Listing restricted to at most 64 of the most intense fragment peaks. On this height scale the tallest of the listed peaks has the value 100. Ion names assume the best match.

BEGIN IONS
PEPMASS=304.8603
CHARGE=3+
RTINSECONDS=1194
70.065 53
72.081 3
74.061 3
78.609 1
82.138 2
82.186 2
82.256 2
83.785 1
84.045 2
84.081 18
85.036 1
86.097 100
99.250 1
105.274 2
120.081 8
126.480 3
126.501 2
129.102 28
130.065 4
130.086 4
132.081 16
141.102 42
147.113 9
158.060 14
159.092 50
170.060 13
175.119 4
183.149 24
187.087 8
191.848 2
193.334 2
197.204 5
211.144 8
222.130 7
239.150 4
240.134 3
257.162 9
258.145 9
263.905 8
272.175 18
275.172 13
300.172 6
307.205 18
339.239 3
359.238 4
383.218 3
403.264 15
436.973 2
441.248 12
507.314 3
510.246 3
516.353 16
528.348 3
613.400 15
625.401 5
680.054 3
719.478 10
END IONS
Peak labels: 147.113: y1 +K, 74.061: y1^2+, 275.172: y2 +Q, 403.264: y3 +K, 516.353: y4 +I, 613.400: y5 +P, 307.205: y5^2+, 300.172: b2 +LW, 129.102: y1-H2O, 130.086: y1-NH3, 257.162: y2-H2O, 258.145: y2-NH3, 272.175: a2, 183.149: internal PI-CO, 211.144: internal PI, 339.239: internal PIK, 70.065: imm. P, 84.045: imm. Q-NH3, 84.081: imm. K-NH3, 86.097: imm. L/I, 159.092: imm. W
Call: LWPIKQK
Certainty: very strong, 98%
Other possibilities: none close
Modifications: none | Chemical formula: C45H73N11O9 | Calculated mass: 911.5593 Da | Explained intensity: 67% | From protein: Catalase-peroxidase (katG, A0A8S8ZXI8) | Species: Sordaria macrospora | Measured neutral mass: 911.559 Da | Specificity: one end was not made by the enzyme

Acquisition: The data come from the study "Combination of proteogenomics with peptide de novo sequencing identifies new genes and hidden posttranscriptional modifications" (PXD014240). Origin (species): Sordaria macrospora. Sample conditions: strain: R19027 (wild type); genotype: wild type; genome: PRJNA391581; material: mycelium; time: 7 days; medium: BMM liquid medium; method: trypsin digestion, pH 8. The peptides come from proteins digested with trypsin.